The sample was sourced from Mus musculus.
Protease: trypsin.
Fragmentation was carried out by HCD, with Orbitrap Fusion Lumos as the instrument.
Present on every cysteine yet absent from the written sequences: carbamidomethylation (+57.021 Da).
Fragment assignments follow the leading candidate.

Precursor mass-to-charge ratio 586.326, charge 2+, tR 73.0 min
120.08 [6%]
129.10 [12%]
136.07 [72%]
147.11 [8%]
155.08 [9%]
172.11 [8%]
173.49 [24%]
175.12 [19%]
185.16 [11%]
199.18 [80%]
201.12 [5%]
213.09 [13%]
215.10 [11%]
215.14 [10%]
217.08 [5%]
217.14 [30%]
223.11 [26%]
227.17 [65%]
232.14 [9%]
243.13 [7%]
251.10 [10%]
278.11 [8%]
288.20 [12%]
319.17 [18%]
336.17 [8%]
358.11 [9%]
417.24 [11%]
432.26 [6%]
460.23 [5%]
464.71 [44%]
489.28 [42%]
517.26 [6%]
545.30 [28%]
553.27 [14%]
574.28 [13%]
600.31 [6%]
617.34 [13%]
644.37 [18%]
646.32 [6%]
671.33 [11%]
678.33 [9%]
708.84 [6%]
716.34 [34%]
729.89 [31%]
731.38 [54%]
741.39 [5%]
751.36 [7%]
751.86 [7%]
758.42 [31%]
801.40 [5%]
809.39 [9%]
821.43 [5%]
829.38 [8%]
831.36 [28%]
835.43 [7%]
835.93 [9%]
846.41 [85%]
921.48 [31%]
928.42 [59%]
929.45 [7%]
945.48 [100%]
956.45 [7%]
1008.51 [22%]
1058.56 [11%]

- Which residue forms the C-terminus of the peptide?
  R = arginine.

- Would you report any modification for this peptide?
  Modifications to report: none.

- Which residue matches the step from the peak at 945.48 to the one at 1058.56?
  Peak-to-peak difference 113.08; matches leucine or isoleucine (L/I), residue mass 113.08.

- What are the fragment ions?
  175.12 y1 +R
232.14 y2 +G
319.17 y3 +S
432.26 y4 +L
489.28 y5 +G
617.34 y6 +Q
731.38 y7 +N
846.41 y8 +D
945.48 y9 +V
1058.56 y10 +L
227.17 b2 +LL
600.31 y6-NH3
829.38 y8-NH3
199.18 a2

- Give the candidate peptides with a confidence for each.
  {"LLVDNQGLSGR": 0.99}

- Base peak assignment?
  The peak at m/z 945.48 is the ion y9, which here means the last 9 residues (VDNQGLSGR), charge 1+.